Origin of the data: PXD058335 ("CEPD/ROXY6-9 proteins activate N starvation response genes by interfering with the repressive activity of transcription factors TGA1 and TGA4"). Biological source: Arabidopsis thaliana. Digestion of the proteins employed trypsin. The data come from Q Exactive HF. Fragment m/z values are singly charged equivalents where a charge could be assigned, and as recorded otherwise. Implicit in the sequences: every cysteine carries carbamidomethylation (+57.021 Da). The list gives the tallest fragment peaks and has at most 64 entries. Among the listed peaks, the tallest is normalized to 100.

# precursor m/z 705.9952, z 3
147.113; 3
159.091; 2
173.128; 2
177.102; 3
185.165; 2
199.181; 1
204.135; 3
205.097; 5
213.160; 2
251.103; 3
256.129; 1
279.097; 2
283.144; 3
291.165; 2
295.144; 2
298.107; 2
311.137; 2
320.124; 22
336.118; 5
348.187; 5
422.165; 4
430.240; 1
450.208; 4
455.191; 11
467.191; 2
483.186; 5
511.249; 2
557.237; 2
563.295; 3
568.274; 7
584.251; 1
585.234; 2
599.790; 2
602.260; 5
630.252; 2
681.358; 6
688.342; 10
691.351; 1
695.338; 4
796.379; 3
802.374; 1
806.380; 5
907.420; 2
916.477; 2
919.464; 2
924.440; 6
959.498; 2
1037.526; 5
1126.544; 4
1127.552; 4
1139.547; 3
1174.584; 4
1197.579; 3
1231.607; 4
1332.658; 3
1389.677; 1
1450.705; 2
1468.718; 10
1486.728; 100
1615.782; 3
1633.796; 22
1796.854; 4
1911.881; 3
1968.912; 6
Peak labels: y1 (147.113) | a2 (177.102) | y2 (204.135) | b2 (205.097) | DY-CO internal (251.103) | y5 2+ (256.129) | DY internal (279.097) | YF-CO internal (283.144) | y3 (291.165) | YF internal (311.137) | b3 (320.124) | GDY internal (336.118) | y4 (348.187) | PGTGH internal (450.208) | a4 (455.191) | b4 (483.186) | y5 (511.249) | PGTGHI internal (563.295) | y6 (568.274) | a5 (602.260) | b5 (630.252) | y7 (681.358) | y14 2+ (695.338) | y8 (796.379) | y9-NH3 (907.420) | y9 (924.440) | y10 (1037.526) | y11 (1174.584) | y12 (1231.607) | y13 (1332.658) | y14 (1389.677) | y15-H2O (1468.718) | y15 (1486.728) | y16-H2O (1615.782) | y16 (1633.796) | y17 (1796.854) | y18 (1911.881) | y19 (1968.912)
Proposed peptide: FGDYFPGTGHIQDIGYGSGK (99%)
Formula: C97H134N24O30 | Explained intensity: 81% | Bonds covered: 19 of 19